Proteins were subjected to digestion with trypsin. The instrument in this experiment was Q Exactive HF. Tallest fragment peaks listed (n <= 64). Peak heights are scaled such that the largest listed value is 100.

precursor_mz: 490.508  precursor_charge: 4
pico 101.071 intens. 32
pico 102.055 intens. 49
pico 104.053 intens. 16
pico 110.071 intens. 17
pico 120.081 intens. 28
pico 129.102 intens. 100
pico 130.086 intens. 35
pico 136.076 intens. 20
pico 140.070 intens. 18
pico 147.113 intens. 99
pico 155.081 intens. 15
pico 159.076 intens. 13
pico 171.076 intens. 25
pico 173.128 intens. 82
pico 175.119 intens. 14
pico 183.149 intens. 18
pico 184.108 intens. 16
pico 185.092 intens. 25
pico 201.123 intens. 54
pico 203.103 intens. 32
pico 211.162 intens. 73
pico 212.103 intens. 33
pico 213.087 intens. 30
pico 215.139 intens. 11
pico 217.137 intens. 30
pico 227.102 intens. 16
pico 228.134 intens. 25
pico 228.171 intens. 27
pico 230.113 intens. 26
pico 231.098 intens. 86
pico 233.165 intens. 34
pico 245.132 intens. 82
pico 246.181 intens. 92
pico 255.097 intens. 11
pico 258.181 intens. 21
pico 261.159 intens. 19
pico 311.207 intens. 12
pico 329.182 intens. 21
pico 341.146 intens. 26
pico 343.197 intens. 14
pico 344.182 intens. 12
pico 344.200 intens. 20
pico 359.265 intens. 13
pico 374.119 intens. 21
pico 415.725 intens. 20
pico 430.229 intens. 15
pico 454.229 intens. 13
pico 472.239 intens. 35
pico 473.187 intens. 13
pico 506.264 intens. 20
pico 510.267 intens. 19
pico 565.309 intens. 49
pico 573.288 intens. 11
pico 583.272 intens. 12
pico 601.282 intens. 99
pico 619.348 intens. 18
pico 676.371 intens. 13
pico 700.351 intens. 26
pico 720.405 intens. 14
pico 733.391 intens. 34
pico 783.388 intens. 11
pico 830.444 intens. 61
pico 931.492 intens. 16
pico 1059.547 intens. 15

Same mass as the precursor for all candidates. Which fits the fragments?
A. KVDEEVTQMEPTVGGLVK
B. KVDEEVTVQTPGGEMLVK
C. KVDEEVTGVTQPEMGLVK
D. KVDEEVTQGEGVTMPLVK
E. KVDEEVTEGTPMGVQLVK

B; KVDEEVTVQTPGGEMLVK.

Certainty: 99%
Peaks accounted for: 101.071 -> imm Q, 102.055 -> imm E, 104.053 -> imm M, 129.102 -> y1-H2O, 130.086 -> y1-NH3, 147.113 -> y1, 212.103 -> internal PGG, 228.171 -> b2, 246.181 -> y2, 329.182 -> internal TVQ, 341.146 -> internal PGGE, 343.197 -> b3, 344.200 -> internal MLV, 359.265 -> y3, 374.119 -> internal DEE, 415.725 -> y8++, 430.229 -> internal TVQT, 454.229 -> b4-H2O, 472.239 -> b4, 473.187 -> internal VDEE, 573.288 -> a5, 583.272 -> b5-H2O, 601.282 -> b5, 619.348 -> y5, 676.371 -> y6, 700.351 -> b6, 733.391 -> y7, 783.388 -> b7-H2O, 830.444 -> y8, 931.492 -> y9, 1059.547 -> y10